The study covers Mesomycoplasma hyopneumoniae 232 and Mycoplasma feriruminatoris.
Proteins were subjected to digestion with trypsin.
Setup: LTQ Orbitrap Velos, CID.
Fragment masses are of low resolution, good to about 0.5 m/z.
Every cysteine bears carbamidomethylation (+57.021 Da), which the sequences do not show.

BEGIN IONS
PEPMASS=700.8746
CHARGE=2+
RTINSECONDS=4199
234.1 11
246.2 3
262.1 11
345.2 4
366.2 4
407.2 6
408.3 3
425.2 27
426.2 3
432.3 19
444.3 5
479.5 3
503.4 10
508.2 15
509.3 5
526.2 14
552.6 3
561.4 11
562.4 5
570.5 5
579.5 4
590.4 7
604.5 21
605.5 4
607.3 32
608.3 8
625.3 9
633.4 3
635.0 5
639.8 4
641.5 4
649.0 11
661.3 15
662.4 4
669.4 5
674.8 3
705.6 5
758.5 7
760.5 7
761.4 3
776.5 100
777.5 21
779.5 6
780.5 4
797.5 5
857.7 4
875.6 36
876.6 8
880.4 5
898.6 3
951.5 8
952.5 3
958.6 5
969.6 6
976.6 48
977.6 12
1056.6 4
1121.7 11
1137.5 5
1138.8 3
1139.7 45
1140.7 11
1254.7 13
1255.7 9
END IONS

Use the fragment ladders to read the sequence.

Charge 2+ and m/z 700.8746 put the neutral mass of the precursor at 1399.735 Da.

From the C-terminus, the y series, with water plus one proton (19.018) as its origin:
y2 246.2: +227.2 = a gap (could be A + R, or K/Q + V, or L/I + N, in either order)
y3 345.2: +99.0 = V
y4 432.3: +87.1 = S
y5 503.4: +71.1 = A
y6 604.5: +101.1 = T
y7 705.6: +101.1 = T
y8 776.5: +70.9 = A
y9 875.6: +99.1 = V
y10 976.6: +101.0 = T
y11 1139.7: +163.1 = Y
From the final y ion to the whole peptide (MH+): 261.0 = a gap (could be C(+57.02) + T, or F + N, or M(+15.99) + N, in either order)

Starting from a proton (1.007), the b series reads from the N-terminus:
b2 262.1: +261.1 = a gap (could be C(+57.02) + T, or F + N, or M(+15.99) + N, in either order)
b3 425.2: +163.1 = Y
b4 526.2: +101.0 = T
b5 625.3: +99.1 = V
b7 797.5: +172.2 = a gap (could be A + T, or D + G, in either order)
b8 898.6: +101.1 = T
b9 969.6: +71.0 = A
b10 1056.6: +87.0 = S
b12 1254.7: +198.1 = a gap (could be P + T, or V + V, in either order)
Difference between MH+ less water and the last b ion: 128.0 = K/Q

b 1254.7 plus y 246.2 differs from the neutral mass plus two protons by 99.2 = V

From these steps alone: [261.1 Da]YTVATTASVV(K/Q).

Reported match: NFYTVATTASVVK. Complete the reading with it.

NF accounts for the 261.1 gap (calc. 261.111).
Calculated mass 1399.735 Da; observed 1399.735 Da.

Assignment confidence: 0.99
Fragment assignments: {"776.5": "y8", "976.6": "y10", "1139.7": "y11", "875.6": "y9", "607.3": "b5-H2O", "425.2": "b3", "604.5": "y6", "777.5": "y8 M+1", "432.3": "y4", "508.2": "b4-H2O", "526.2": "b4", "1254.7": "b12", "977.6": "y10 M+1", "234.1": "a2", "561.4": "y11-H2O²⁺", "262.1": "b2", "1121.7": "y11-H2O", "1140.7": "y11 M+1", "503.4": "y5", "625.3": "b5", "1255.7": "b12 M+1", "951.5": "b9-H2O", "876.6": "y9 M+1", "758.5": "y8-H2O", "969.6": "b9", "779.5": "b7-H2O", "407.2": "b3-H2O", "958.6": "y10-H2O", "705.6": "y7", "880.4": "b8-H2O", "570.5": "y11²⁺", "1137.5": "b11-H2O", "797.5": "b7", "345.2": "y3", "1056.6": "b10", "605.5": "y6 M+1", "898.6": "b8", "426.2": "b3 M+1", "246.2": "y2"}